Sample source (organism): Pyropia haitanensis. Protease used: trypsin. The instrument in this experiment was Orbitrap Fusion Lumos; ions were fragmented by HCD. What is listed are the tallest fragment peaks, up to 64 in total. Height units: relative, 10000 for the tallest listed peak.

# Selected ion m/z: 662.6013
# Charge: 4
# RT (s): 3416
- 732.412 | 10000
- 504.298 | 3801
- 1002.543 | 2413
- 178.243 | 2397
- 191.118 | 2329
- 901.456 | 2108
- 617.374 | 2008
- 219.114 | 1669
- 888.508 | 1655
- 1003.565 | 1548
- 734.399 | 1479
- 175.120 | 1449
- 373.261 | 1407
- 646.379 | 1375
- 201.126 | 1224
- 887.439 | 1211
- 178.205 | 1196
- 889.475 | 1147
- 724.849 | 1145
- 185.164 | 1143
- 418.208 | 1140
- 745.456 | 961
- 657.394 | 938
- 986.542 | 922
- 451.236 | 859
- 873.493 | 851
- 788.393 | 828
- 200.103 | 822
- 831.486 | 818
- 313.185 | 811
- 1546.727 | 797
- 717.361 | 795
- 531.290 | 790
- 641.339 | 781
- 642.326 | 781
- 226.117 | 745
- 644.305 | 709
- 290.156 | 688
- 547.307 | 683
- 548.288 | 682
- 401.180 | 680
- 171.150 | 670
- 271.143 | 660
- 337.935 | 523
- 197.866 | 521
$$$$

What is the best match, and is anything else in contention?
AFAQLEGASSLKDEVVNGVDLMVVR [0.99]

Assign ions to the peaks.
y1+ (175.120); a2+ (191.118); AQ internal (200.103); SL internal (201.126); b2+ (219.114); VNG internal (271.143); y3+ (373.261); b4-NH3+ (401.180); b4+ (418.208); y4+ (504.298); b5+ (531.290); y5+ (617.374); b6-H2O+ (642.326); b7+ (717.361); y6+ (732.412); b8+ (788.393); y7+ (831.486); y8+ (888.508); y9+ (1002.543)

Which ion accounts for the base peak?
The annotation at m/z 732.412 is y6+, which stands for the last 6 residues (DLMVVR), charge 1+.